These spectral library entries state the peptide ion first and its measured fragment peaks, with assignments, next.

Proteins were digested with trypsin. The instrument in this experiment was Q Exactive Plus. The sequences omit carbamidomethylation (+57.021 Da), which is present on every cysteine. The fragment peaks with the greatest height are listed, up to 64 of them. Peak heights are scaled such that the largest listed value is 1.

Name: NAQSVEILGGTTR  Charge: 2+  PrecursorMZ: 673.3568
101.0711 [0.381] "Imm-Q"
102.0550 [0.068] "Imm-E"
104.0530 [0.153]
129.1022 [0.234]
130.0859 [0.071]
141.0651 [0.065]
147.1126 [0.238]
158.0925 [0.280] "a2"
171.0747 [0.045]
175.1186 [0.091] "y1"
186.0872 [0.232] "b2"
216.0979 [0.060] "internal QS"
240.1696 [0.043]
246.0890 [0.051]
246.1811 [0.206]
251.0702 [0.047]
279.1091 [0.055]
297.1188 [0.146] "b3-NH3"
297.1522 [0.047]
314.1450 [0.251] "b3"
315.1288 [0.051]
366.1405 [0.067]
383.1666 [0.170] "b4-H2O"
401.1761 [0.078] "b4"
434.2333 [0.084] "y4"
491.2577 [0.603] "y5"
604.3387 [0.495] "y6"
617.3508 [0.078]
659.3396 [0.165]
717.4260 [0.441] "y7"
732.3741 [0.080]
758.4122 [0.210]
765.3838 [0.052]
766.3850 [0.053]
841.4291 [0.063]
842.4236 [0.064]
846.4646 [0.976] "y8"
857.3979 [0.092]
865.4489 [0.067]
945.5369 [0.467] "y9"
1032.5625 [1.000] "y10"
1143.5922 [0.081] "y11-NH3"
1160.6141 [0.219] "y11"
Match confidence: confident, 99%

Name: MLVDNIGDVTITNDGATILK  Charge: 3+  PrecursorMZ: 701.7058
147.1127 [0.317] "y1"
169.1333 [0.079]
172.1157 [0.126]
175.1191 [0.076]
183.1127 [0.107] "internal VT-H2O"
187.1441 [0.341] "y3^2"
197.1277 [0.082] "internal TI-H2O"
200.1401 [0.102]
201.1233 [0.136] "internal VT"
204.1344 [0.086]
215.1033 [0.092] "internal VD"
215.1392 [0.284] "internal TI"
216.0991 [0.083] "internal TN"
217.1370 [0.792] "a2"
226.1182 [0.380]
230.0776 [0.087] "internal DN"
244.1648 [0.160]
245.1320 [0.366] "b2"
260.1970 [0.122] "y2"
279.1341 [0.128]
283.1432 [0.090]
301.1871 [0.955]
329.1441 [0.103] "internal VDN"
355.1616 [0.112]
415.2297 [0.086]
474.3283 [0.163] "y4"
515.2065 [0.081]
545.3638 [0.095] "y5"
546.2767 [0.093]
556.2415 [0.118] "b5-NH3"
573.2702 [0.135] "b5"
587.2949 [0.103]
602.3877 [0.462] "y6"
669.3293 [0.091] "b6-NH3"
686.3493 [0.166] "b6"
717.4115 [0.380] "y7"
777.4500 [0.146]
814.4316 [0.100] "y8-NH3"
831.4514 [0.475] "y8"
840.3893 [0.106] "b8-H2O"
858.3999 [0.263] "b8"
932.5050 [1.000] "y9"
933.4969 [0.427]
977.5590 [0.291]
1040.5034 [0.142] "b10-H2O"
1045.5873 [0.362] "y10"
1146.6492 [0.148]
Match confidence: confident, 99%